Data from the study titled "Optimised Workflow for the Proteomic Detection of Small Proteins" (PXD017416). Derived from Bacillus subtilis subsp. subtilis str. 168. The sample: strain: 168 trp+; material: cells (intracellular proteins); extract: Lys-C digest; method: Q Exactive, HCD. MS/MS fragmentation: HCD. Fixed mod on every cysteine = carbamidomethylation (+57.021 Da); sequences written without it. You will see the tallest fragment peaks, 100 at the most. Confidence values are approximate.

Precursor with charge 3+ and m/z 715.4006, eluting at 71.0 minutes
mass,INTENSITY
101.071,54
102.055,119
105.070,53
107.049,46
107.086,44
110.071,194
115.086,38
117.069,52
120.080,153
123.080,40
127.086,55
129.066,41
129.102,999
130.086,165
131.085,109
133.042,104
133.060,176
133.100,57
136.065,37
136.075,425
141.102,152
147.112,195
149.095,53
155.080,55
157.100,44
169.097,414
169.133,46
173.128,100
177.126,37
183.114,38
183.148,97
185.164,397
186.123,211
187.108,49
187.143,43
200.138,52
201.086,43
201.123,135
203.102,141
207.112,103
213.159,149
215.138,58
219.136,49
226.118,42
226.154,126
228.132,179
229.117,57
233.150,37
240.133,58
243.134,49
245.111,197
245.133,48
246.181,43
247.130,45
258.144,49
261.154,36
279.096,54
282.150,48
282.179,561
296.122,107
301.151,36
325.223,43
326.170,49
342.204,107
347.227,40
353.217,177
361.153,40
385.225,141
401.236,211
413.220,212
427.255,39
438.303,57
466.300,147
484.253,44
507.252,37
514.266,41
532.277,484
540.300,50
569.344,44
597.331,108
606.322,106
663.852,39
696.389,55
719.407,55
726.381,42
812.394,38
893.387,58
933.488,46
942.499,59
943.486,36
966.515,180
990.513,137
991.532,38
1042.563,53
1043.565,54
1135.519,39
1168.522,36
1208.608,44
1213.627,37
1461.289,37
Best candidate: VLGGSGRKTANIGDVIVCTVK
P(correct): 90%
Monoisotopic mass: 2143.1783 Da
Precursor error: +0.8 ppm
Bonds covered: 10 of 20
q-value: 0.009
Protein: Large ribosomal subunit protein uL14 (rplN, P12875)
Position in protein: 24-44
Organism: Bacillus subtilis
Residues whose order the peaks leave open: V1-L2, G3-I12
Annotation: 147.112 -> y1 +K | 246.181 -> y2 +V | 347.227 -> y3 +T | 507.252 -> y4 +C | 606.322 -> y5 +V | 719.407 -> y6 +I | 933.488 -> y8 +DV | 990.513 -> y9 +G | 966.515 -> y19^2 | 213.159 -> b2 +VL | 663.852 -> b14^2 | 129.102 -> y1-H2O | 130.086 -> y1-NH3 | 597.331 -> b13-H2O^2 | 185.164 -> a2 | 133.042 -> immonium C(cam)